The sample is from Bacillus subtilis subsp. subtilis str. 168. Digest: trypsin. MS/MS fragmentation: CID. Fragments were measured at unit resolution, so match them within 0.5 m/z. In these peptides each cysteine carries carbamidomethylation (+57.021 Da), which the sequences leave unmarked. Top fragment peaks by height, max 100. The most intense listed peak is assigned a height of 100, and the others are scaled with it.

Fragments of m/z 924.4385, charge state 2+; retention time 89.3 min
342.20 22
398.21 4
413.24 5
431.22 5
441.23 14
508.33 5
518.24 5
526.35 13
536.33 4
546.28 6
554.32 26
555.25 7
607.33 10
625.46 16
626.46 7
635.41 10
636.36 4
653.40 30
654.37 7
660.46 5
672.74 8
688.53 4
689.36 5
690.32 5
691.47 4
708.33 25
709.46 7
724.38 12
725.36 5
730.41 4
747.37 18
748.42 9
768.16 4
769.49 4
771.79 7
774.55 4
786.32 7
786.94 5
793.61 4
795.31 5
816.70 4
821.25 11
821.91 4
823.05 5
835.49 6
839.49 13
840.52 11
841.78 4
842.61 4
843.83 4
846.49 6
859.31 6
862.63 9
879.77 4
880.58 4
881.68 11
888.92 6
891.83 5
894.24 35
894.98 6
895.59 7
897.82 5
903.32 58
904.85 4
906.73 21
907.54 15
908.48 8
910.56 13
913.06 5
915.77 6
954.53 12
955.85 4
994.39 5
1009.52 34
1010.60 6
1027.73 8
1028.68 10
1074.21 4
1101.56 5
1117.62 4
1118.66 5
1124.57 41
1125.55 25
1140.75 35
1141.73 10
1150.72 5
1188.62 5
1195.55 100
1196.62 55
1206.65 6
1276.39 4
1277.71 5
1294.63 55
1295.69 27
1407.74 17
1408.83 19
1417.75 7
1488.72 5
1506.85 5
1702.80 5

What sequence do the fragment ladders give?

The 2+ precursor ion, m/z 924.4385, has neutral mass 1846.862 Da.

y series (read from the C-terminus; start 19.018, water plus a proton):
y(n) 431.22: +412.20 = an unresolved gap
y(n) 546.28: +115.06 = D
y(n) 660.46: +114.18 = N
y(n) 747.37: +86.91 = S
y(n) 1009.52: +262.15 = a gap, perhaps D + F, or D + M(+15.99), or M + M, or V + Y
y(n) 1124.57: +115.05 = D
y(n) 1195.55: +70.98 = A
y(n) 1294.63: +99.08 = V
y(n) 1407.74: +113.11 = L/I
y(n) 1506.85: +99.11 = V
What remains between the final y ion and the whole peptide (MH+)? 341.02 = an unresolved gap

In the b series, reading runs from the N-terminus and begins at a proton (1.007):
b(n) 342.20: +341.19 = an unresolved gap
b(n) 441.23: +99.03 = V
b(n) 554.32: +113.09 = L/I
b(n) 653.40: +99.08 = V
b(n) 724.38: +70.98 = A
b(n) 839.49: +115.11 = D
b(n) 954.53: +115.04 = D
b(n) 1101.56: +147.03 = F
b(n) 1188.62: +87.06 = S
b(n) 1417.75: +229.13 = a gap, perhaps D + N, or K/Q + T
b(n) 1488.72: +70.97 = A
From the final b ion to the full peptide (MH+, water subtracted): 341.14 = an unresolved gap

From these steps alone: {341.19}VLVADDFSNDA{341.14}. I and L are not distinguished.

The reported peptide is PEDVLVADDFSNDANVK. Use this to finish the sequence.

341.19 Da is PED, whose residues add up to 341.122.
341.14 Da is NVK, whose residues add up to 341.206.
Its calculated mass is 1846.858 Da, and the precursor gives 1846.862.

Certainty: 0.99
Peaks accounted for: 342.20 -> b3, 431.22 -> y4, 441.23 -> b4, 526.35 -> a5, 536.33 -> b5-H2O, 546.28 -> y5, 554.32 -> b5, 555.25 -> b5 iso1, 625.46 -> a6, 635.41 -> b6-H2O, 653.40 -> b6, 654.37 -> b6 iso1, 660.46 -> y6, 724.38 -> b7, 725.36 -> b7 iso1, 730.41 -> y7-NH3, 747.37 -> y7, 748.42 -> y7 iso1, 839.49 -> b8, 954.53 -> b9, 1009.52 -> y9, 1010.60 -> y9 iso1, 1101.56 -> b10, 1124.57 -> y10, 1125.55 -> y10 iso1, 1188.62 -> b11, 1195.55 -> y11, 1196.62 -> y11 iso1, 1294.63 -> y12, 1295.69 -> y12 iso1, 1407.74 -> y13, 1417.75 -> b13, 1488.72 -> b14, 1506.85 -> y14